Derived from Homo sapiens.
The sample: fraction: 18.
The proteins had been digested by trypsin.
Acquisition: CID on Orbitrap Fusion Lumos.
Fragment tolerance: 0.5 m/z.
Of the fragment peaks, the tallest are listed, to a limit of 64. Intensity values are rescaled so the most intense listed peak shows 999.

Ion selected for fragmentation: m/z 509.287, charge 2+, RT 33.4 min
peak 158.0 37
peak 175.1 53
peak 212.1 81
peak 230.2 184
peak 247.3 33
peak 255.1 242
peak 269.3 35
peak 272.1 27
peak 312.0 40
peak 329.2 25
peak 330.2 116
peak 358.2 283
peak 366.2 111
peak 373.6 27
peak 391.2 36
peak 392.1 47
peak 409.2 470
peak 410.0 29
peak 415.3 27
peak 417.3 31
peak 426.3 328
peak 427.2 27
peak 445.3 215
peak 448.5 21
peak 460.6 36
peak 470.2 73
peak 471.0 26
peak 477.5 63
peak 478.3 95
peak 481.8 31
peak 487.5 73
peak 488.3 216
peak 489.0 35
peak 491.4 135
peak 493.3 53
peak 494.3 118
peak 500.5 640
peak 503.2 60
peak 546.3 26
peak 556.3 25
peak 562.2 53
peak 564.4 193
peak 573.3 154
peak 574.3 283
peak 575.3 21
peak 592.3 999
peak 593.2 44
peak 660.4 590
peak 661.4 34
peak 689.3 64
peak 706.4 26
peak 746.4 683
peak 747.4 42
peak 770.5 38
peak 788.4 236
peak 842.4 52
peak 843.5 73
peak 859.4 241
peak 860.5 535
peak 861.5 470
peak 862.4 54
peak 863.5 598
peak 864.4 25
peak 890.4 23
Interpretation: (+229.16)-QSFPGPR
Chance of being right: 99%
Close rivals: none in contention
Matched intensity: 58%
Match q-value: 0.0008
Protein's organism: Homo sapiens
Precursor neutral mass: 1016.559 Da
Matched peaks: 175.1 y(1), 272.1 y(2), 329.2 y(3), 426.3 y(4), 573.3 y(5), 660.4 y(6), 358.2 b(1), 445.3 b(2), 592.3 b(3), 689.3 b(4), 746.4 b(5), 843.5 b(6), 158.0 y(1)-NH3, 255.1 y(2)-NH3, 409.2 y(4)-NH3, 556.3 y(5)-NH3, 574.3 b(3)-H2O, 330.2 a(1), 417.3 a(2), 564.4 a(3), 500.5 precursor-H2O++, 593.2 b(3) 13C, 747.4 b(5) 13C